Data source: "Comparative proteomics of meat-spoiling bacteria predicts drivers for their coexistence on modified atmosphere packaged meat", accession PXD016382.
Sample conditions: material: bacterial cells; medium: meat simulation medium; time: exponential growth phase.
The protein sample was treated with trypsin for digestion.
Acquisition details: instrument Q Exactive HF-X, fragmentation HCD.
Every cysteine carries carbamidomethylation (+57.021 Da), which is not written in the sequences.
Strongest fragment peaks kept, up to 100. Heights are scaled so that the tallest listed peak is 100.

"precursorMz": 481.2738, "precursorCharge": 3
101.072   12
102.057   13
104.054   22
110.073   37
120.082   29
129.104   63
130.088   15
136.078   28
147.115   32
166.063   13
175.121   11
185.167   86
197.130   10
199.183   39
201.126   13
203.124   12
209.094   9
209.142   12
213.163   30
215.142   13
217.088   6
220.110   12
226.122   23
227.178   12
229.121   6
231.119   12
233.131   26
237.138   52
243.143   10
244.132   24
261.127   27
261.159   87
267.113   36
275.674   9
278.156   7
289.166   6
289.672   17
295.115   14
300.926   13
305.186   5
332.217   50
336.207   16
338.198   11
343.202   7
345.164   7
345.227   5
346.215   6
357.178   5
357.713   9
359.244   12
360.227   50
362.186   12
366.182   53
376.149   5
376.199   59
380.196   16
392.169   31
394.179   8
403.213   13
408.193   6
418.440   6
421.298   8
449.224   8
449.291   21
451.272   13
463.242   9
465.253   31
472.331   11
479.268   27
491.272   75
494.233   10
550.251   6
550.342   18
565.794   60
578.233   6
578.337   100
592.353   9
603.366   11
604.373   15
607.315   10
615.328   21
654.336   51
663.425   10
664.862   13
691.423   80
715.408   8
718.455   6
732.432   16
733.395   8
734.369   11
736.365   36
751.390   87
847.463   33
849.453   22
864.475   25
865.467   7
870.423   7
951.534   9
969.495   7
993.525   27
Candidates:
1. IVVHELPYMVNK - very strong
Chemical formula: C67H108N16O17S; Calculated monoisotopic mass: 1440.7799 Da; Protein: DNA gyrase subunit A (gyrA, A0AAW9K1X2); Residues: 259-270; Species: Carnobacterium maltaromaticum; Residues the ladder does not order: none
Fragment assignments:
imm(E): 102.057
imm(M): 104.054
imm(H): 110.073
y1-H2O: 129.104
y1-NH3: 130.088
imm(Y): 136.078
y1: 147.115
a2: 185.167
int. MV-CO: 203.124
int. VH-CO: 209.142
b2: 213.163
int. MV: 231.119
int. PY-CO: 233.131
int. VH: 237.138
y2-NH3: 244.132
int. PY: 261.127
y2: 261.159
int. HE: 267.113
b5^2: 289.672
int. YM: 295.115
int. VVH: 336.207
y3-NH3: 343.202
int. MVN: 345.164
b6^2: 346.215
y3: 360.227
int. HEL-H2O: 362.186
int. VHE: 366.182
y6^2: 376.199
int. HEL: 380.196
int. PYM: 392.169
a4: 421.298
b4: 449.291
int. VVHE: 465.253
int. VHEL: 479.268
y4: 491.272
a5: 550.342
y9^2: 565.794
b5: 578.337
y10^2: 615.328
y5: 654.336
a6: 663.425
y11^2: 664.862
b6: 691.423
y6-NH3: 734.369
y6: 751.390
y7: 864.475
b8: 951.534
y8: 993.525